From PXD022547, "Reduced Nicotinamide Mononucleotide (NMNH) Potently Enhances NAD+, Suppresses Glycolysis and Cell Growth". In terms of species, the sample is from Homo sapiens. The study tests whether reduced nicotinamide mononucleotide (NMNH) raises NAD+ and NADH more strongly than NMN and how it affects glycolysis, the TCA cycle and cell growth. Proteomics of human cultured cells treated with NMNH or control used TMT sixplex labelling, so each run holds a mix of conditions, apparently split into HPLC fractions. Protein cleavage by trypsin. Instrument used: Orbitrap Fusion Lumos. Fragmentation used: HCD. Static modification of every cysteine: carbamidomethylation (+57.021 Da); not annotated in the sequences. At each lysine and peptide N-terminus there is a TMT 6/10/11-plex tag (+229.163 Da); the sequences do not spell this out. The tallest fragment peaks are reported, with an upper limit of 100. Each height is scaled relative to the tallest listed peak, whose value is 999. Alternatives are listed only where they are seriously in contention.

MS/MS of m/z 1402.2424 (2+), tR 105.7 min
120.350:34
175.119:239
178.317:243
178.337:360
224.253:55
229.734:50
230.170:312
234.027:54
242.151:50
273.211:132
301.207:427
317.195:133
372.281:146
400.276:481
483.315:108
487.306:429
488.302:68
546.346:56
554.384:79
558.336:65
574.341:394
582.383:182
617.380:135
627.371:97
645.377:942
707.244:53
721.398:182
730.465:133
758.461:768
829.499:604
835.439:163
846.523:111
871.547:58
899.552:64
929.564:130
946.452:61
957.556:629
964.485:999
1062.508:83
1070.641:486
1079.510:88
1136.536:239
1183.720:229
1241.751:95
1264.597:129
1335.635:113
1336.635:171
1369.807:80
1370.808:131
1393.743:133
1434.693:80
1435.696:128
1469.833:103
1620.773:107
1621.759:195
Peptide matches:
- AVSSAIAQLLGEVAQGN[+0.9840]ENYAGIAAR (confidence 0.98)
Precursor error: -0.4 ppm
Explained intensity: 81%
Backbone bonds with an ion: 21 of 25
Taxon: Homo sapiens
Identified fragments: y1 at 175.12 | cleaved tag at 230.17 | QL internal at 242.15 | a1 at 273.21 | b1 at 301.21 | y3 at 317.20 | a2 at 372.28 | b2 at 400.28 | b3 at 487.31 | a4 at 546.35 | y6 at 558.34 | b4 at 574.34 | a5 at 617.38 | b5-H2O at 627.37 | b5 at 645.38 | y7 at 721.40 | a6 at 730.47 | b6 at 758.46 | b7 at 829.50 | y8 at 835.44 | a8 at 929.56 | b8 at 957.56 | y9 at 964.49 | b9 at 1070.64 | y10 at 1079.51 | y11 at 1136.54 | b10 at 1183.72 | y12 at 1264.60 | y13 at 1335.64 | y13 isotope at 1336.64 | prec-NH3 2+ at 1393.74 | y14 at 1434.69 | y14 isotope at 1435.70 | y16 at 1620.77